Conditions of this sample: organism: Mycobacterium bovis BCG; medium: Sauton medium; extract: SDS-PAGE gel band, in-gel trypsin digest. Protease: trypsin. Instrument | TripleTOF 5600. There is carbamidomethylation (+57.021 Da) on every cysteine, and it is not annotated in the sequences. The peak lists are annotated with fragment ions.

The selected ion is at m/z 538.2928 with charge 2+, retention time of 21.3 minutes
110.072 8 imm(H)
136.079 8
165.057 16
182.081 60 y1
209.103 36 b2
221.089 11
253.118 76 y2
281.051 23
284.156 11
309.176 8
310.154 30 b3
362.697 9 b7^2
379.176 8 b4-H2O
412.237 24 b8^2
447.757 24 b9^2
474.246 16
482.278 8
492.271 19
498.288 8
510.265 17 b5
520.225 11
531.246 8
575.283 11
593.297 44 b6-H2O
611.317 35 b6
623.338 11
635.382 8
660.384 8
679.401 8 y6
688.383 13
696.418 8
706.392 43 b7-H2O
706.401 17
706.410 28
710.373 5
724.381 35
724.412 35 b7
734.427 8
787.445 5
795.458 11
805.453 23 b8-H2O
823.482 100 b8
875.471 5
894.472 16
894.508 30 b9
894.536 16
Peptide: AHTSITLVAY [confident]
Mods: none
Calculated monoisotopic mass: 1074.5710 Da
Intensity explained: 63%